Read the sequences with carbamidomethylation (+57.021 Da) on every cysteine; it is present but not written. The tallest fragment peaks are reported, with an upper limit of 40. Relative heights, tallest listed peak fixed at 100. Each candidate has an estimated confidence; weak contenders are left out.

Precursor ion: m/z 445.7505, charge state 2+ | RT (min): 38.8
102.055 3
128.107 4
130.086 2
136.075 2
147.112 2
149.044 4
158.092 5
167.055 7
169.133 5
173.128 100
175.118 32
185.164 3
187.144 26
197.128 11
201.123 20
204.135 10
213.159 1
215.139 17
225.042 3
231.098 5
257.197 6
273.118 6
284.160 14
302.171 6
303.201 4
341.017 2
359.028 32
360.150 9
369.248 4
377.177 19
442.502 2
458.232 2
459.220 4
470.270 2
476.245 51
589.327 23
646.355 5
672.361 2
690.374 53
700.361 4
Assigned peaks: y1-NH3 158.092 | a2 173.128 | y1 175.118 | LV-CO internal 185.164 | LT-CO internal 187.144 | LT-H2O internal 197.128 | b2 201.123 | LV internal 213.159 | LT internal 215.139 | y2-NH3 273.118 | b3-H2O 284.160 | b3 302.171 | y3-NH3 360.150 | y3 377.177 | y4-H2O 458.232 | y4-NH3 459.220 | y4 476.245 | y5 589.327 | y6-H2O 672.361 | y6 690.374
Peptide: SLTLVSDR
Estimated confidence: 99%
Mods: none
Intensity explained: 79%
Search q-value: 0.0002
Protein match: Methyl-accepting chemotaxis protein (HMPREF9195_00325, A0AA87NN47)
Precursor neutral mass: 889.486 Da

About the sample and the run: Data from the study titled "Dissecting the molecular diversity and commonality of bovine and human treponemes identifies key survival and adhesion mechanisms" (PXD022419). Sample conditions: material: cell pellet. Protease: trypsin. For these measurements the instrument was Q Exactive.